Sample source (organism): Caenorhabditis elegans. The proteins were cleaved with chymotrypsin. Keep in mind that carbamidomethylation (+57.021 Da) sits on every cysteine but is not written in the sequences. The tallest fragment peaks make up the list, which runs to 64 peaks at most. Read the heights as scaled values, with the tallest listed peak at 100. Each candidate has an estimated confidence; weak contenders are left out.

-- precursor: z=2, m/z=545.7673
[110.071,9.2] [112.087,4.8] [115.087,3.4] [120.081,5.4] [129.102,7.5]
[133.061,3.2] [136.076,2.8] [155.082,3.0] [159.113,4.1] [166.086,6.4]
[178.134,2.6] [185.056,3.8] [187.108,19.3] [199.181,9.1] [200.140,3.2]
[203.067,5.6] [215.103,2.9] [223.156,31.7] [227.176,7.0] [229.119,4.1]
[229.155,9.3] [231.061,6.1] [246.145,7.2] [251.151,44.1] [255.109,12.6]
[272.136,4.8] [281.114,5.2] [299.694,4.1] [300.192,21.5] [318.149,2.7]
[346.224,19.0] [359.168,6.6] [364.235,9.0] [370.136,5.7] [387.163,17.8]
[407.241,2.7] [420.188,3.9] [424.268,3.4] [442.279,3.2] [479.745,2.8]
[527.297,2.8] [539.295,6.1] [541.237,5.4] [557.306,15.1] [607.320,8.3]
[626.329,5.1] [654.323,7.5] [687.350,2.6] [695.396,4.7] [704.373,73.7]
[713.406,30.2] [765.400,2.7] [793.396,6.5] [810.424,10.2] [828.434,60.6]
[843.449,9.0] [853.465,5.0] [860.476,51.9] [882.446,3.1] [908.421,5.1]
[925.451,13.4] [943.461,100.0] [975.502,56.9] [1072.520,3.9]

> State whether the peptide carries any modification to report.
No.

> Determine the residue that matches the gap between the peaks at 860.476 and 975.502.
The separation is 115.026, consistent with aspartate (D) at residue mass 115.027.

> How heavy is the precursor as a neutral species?
1089.520 Da; that is (m/z − 1.00728) times 2.

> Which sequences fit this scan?
  DDRPGIRDF (very high)

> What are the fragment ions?
112.087: Imm-R-NH3, 120.081: Imm-F, 166.086: y1, 203.067: a2, 231.061: b2, 281.114: y2, 359.168: a3, 370.136: b3-NH3, 387.163: b3, 420.188: y3-NH3, 424.268: internal RPGI, 479.745: y8-NH3^2, 539.295: internal PGIRD, 541.237: b5, 607.320: y5, 626.329: a6, 654.323: b6, 687.350: y6-NH3, 704.373: y6, 793.396: b7-NH3, 810.424: b7, 843.449: y7-NH3, 860.476: y7, 908.421: b8-NH3, 925.451: b8, 975.502: y8

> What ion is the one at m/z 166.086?
The peak at m/z 166.086 is assigned to y1, which represents the last residue (F), charge 1+.

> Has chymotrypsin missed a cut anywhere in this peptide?
None.

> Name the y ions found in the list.
y1, y2, y5, y6, y7 and y8.

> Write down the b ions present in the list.
b2, b3, b5, b6, b7 and b8.